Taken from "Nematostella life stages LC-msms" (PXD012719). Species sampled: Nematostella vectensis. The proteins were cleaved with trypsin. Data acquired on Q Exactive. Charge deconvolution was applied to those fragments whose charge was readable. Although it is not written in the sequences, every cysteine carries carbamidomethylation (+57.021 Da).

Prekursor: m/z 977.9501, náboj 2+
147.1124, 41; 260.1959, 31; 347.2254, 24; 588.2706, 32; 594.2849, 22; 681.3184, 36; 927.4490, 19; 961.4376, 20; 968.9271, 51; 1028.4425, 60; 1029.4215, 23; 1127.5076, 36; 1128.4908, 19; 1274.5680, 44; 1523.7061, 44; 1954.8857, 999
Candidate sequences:
- ATSGDRPNNDVFSSCSLK - almost certain
Mass error: +0.3 ppm
Precursor neutral mass: 1953.886 Da
Residues the ladder does not order: A1-D5, P7-D10, S14-C15
Fragment matches: 1954.8857 is precursor | 1028.4425 is b10 | 968.9271 is precursor-H2O(2+) | 1523.7061 is y13 | 1274.5680 is b12 | 147.1124 is y1 | 681.3184 is y6 | 1127.5076 is b11 | 588.2706 is b6 | 260.1959 is y2 | 347.2254 is y3 | 594.2849 is y5 | 927.4490 is y8